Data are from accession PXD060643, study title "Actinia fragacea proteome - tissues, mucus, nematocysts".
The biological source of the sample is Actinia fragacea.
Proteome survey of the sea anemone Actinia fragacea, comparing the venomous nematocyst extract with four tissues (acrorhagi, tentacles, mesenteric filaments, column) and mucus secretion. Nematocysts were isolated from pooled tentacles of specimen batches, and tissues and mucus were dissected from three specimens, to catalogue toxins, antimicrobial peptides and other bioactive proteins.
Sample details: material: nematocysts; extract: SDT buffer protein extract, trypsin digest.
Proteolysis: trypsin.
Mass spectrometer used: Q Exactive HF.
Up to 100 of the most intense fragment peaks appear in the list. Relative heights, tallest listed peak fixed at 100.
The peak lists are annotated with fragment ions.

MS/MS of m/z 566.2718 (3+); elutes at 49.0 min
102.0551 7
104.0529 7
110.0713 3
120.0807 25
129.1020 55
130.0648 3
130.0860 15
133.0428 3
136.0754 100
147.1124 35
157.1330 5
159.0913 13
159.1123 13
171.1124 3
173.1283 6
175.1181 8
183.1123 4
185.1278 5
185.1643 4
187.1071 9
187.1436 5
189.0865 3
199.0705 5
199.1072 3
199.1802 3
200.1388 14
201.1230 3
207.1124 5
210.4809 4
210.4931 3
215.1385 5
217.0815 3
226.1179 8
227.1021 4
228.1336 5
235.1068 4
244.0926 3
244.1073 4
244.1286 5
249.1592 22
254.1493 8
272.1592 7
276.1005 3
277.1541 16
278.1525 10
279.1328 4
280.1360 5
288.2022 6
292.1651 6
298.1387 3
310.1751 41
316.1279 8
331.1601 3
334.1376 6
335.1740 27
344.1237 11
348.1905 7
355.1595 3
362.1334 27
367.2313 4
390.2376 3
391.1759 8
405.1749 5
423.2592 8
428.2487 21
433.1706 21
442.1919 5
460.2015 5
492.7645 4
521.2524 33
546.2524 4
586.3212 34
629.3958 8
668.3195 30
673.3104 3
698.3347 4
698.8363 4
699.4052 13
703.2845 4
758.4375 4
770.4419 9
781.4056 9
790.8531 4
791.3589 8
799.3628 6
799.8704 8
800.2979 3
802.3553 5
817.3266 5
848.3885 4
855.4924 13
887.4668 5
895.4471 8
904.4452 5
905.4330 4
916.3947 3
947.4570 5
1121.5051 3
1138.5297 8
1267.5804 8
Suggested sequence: no peptide assigned
Observed mass: 1695.794 Da